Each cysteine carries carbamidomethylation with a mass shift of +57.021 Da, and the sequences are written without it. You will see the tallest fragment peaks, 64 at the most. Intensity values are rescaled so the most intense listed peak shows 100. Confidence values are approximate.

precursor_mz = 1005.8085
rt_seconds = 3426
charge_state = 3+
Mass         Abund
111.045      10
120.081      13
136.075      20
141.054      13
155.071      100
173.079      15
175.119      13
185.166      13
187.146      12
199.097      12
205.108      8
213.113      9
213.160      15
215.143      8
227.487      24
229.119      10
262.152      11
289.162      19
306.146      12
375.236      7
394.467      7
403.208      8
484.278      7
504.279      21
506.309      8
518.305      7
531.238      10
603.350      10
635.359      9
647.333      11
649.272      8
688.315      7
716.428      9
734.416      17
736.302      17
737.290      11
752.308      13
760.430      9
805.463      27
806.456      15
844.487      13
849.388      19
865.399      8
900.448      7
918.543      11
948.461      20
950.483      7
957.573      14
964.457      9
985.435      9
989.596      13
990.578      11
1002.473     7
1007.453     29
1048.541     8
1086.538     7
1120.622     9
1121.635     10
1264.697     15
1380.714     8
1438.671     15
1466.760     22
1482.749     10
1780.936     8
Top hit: VLYAAELSQM(ox)QTQVSDTSVVLSMDNNR [fairly confident]
Molecular formula: C125H207N35O47S2; Theoretical neutral mass: 3014.4325 Da; Precursor error: -9.6 ppm; Species: Bos taurus; Order taken from the database: V1-L2, Y3-A5, S8-V19, M23-D24
Labelled peaks: 136.075 is immonium Y, 175.119 is y(1), 185.166 is a(2), 213.160 is b(2), 289.162 is y(2), 306.146 is int YAA, 403.208 is y(3), 518.305 is b(5), 647.333 is b(6), 649.272 is y(5), 736.302 is y(6), 760.430 is b(7), 849.388 is y(7), 948.461 is y(8)

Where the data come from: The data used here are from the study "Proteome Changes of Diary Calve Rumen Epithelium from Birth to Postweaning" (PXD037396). Sample source (organism): Bos taurus. Sample conditions: strain: Holstein; material: rumen epithelium. Proteolytic enzyme: trypsin. Instrument: Q Exactive HF (fragmentation by HCD).